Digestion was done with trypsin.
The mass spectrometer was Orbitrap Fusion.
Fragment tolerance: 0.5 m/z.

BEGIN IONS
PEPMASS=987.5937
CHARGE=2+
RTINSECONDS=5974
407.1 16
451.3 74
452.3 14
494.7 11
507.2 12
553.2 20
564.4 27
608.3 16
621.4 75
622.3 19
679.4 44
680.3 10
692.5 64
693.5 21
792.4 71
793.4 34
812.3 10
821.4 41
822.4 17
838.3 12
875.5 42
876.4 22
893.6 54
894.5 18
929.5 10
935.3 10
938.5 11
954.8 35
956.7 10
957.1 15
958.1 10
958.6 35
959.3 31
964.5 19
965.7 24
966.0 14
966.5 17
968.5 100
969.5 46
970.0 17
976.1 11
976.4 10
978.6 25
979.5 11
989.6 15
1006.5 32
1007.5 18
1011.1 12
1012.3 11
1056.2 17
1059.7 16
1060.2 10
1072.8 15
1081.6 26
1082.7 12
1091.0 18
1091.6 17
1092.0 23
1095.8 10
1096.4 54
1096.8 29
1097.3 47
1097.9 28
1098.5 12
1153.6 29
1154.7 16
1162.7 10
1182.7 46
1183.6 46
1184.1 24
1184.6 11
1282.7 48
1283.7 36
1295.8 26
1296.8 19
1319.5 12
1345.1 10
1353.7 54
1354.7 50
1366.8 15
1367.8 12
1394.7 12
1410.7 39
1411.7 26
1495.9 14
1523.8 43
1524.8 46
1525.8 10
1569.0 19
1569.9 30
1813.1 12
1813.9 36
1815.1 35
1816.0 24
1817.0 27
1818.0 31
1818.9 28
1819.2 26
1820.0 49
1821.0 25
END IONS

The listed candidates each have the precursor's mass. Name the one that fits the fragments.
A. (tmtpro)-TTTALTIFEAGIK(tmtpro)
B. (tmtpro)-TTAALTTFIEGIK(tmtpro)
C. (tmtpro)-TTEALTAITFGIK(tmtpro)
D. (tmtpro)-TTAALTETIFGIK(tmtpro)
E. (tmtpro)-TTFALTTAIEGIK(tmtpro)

Select A ((tmtpro)-TTTALTIFEAGIK(tmtpro)). Matched b and y ions per candidate: 22 for A, 10 for B, 9 for C, 8 for D and 9 for E.

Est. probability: 99%
Fragment annotation: y_1 = 451.3, y_1 iso1 = 452.3, b_2 = 507.2, y_2 = 564.4, b_3 = 608.3, y_3 = 621.4, y_3 iso1 = 622.3, b_4 = 679.4, b_4 iso1 = 680.3, y_4 = 692.5, y_4 iso1 = 693.5, b_5 = 792.4, b_5 iso1 = 793.4, y_5 = 821.4, y_5 iso1 = 822.4, b_6-H2O = 875.5, b_6-H2O iso1 = 876.4, b_6 = 893.6, b_6 iso1 = 894.5, y_6 = 968.5, y_6 iso1 = 969.5, b_7 = 1006.5, b_7 iso1 = 1007.5, y_7 = 1081.6, y_7 iso1 = 1082.7, b_8 = 1153.6, b_8 iso1 = 1154.7, y_8 = 1182.7, b_9 = 1282.7, b_9 iso1 = 1283.7, y_9 = 1295.8, y_9 iso1 = 1296.8, b_10 = 1353.7, b_10 iso1 = 1354.7, y_10 = 1366.8, y_10 iso1 = 1367.8, b_11 = 1410.7, b_11 iso1 = 1411.7, b_12 = 1523.8, b_12 iso1 = 1524.8, y_12 = 1569.0